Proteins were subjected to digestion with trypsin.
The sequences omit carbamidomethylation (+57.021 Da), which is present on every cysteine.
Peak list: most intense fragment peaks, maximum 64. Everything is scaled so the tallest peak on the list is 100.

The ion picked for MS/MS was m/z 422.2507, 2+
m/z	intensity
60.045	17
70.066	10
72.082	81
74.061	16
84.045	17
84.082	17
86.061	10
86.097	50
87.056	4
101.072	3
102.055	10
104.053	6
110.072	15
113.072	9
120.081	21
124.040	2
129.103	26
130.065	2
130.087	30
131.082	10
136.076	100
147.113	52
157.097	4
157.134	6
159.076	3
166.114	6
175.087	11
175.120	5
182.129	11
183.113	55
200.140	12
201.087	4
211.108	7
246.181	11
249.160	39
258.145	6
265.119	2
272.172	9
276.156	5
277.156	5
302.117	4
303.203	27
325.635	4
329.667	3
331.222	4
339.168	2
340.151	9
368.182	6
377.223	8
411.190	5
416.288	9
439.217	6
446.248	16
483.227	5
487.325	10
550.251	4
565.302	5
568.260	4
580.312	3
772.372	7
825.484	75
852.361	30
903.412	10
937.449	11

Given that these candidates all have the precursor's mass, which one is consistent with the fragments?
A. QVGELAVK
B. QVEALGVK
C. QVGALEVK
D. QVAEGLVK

B fits best. Matched b and y ions per candidate: 2 for A, 5 for B, 2 for C and 3 for D.

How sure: high, 99%
Peak assignments:
- y1, 147.11
- y2, 246.18
- y3, 303.20
- y4, 416.29
- y5, 487.33
- y1-H2O, 129.10
- y1-NH3, 130.09
- b2-NH3, 211.11
- b3-H2O, 339.17
- b3-NH3, 340.15
- b4-NH3, 411.19
- b6-H2O, 580.31
- a1, 101.07
- a2, 200.14
- Imm-V, 72.08
- Imm-E-H2O, 84.05
- Imm-K-NH3, 84.08
- Imm-L/I, 86.10
- Imm-E, 102.06